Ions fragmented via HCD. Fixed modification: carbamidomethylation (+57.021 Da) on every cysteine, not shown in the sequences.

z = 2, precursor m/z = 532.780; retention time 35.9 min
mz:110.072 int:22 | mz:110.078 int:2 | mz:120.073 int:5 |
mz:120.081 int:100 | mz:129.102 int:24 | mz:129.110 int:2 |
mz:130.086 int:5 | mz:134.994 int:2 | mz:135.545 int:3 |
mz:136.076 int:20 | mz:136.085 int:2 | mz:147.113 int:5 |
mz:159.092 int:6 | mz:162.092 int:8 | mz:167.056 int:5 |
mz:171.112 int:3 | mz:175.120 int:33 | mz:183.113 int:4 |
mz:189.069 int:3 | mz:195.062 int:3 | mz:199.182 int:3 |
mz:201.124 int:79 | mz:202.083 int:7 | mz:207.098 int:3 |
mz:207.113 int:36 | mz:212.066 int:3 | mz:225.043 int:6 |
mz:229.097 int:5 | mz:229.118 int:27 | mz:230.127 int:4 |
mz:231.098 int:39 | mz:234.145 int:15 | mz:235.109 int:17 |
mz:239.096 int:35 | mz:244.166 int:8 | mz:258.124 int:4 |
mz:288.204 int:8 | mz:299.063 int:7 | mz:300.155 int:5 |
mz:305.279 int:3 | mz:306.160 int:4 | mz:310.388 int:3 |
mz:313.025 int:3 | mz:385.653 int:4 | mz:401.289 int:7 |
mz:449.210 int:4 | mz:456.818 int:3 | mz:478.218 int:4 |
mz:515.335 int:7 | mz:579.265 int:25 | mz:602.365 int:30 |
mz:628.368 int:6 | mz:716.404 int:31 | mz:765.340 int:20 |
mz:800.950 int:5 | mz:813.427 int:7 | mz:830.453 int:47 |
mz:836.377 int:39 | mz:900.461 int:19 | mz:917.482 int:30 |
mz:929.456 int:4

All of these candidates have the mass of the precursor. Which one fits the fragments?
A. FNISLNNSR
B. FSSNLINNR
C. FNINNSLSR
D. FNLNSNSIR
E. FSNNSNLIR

E: FSNNSNLIR. Count of matched b and y ions: 2 for A, 4 for B, 2 for C, 3 for D and 9 for E.

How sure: 99%
Peaks accounted for: 120.081 is imm. F, 175.120 is y1, 202.083 is SN internal, 207.113 is a2, 235.109 is b2, 288.204 is y2, 401.289 is y3, 515.335 is y4, 602.365 is y5, 716.404 is y6, 813.427 is y7-NH3, 830.453 is y7, 900.461 is y8-NH3, 917.482 is y8